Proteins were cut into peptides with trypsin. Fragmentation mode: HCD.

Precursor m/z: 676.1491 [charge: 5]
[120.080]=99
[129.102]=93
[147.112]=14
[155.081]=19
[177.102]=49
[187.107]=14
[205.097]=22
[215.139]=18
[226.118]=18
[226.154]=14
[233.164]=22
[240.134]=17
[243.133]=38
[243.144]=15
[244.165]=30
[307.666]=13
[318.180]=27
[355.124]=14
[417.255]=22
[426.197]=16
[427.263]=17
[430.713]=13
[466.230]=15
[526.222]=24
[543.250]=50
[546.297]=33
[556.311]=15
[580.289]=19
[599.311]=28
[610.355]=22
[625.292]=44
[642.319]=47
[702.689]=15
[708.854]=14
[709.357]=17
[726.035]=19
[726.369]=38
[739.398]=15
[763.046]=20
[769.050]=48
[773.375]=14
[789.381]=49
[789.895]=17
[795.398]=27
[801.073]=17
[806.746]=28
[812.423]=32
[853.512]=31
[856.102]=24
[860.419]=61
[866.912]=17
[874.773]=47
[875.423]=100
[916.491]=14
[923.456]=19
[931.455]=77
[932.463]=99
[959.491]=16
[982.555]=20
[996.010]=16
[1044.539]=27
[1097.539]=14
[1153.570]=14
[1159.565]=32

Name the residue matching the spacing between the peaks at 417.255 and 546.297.
The match is glutamate (E): gap 129.042, residue mass 129.043.

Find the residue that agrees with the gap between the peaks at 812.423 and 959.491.
A gap of 147.068 fits phenylalanine (F), residue mass 147.068.

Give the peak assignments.
120.080 is imm. F, 129.102 is y1-H2O, 147.112 is y1, 177.102 is int. GF-CO, 205.097 is int. GF, 215.139 is int. LE-CO, 243.133 is int. LE, 243.144 is int. NK, 318.180 is int. LGF, 417.255 is y3, 427.263 is int. ANKI, 430.713 is y7(2+), 466.230 is y8(2+), 526.222 is b4-NH3, 543.250 is b4, 546.297 is y4, 580.289 is y10(2+), 625.292 is b5-NH3, 642.319 is b5, 708.854 is y12(2+), 709.357 is y12(2+) 13C, 726.035 is y19(3+), 726.369 is y19(3+) 13C, 769.050 is y20(3+), 773.375 is y13(2+), 789.381 is y6, 795.398 is b7-NH3, 806.746 is y21(3+), 812.423 is b7, 860.419 is y7, 866.912 is y15-NH3(2+), 874.773 is y23(3+), 875.423 is y15(2+), 916.491 is b16(2+), 923.456 is y16-NH3(2+), 931.455 is y8, 959.491 is b8, 996.010 is y17(2+), 1044.539 is y9, 1159.565 is y10

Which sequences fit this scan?
  [Carbamyl]-KQQDVLGFLEANKIGFEEKDIAANEENRK: 99%

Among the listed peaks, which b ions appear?
b4, b5, b7, b8 and b16.

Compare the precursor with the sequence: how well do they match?
The error is +1.0 ppm, given a calculated m/z of 676.1485.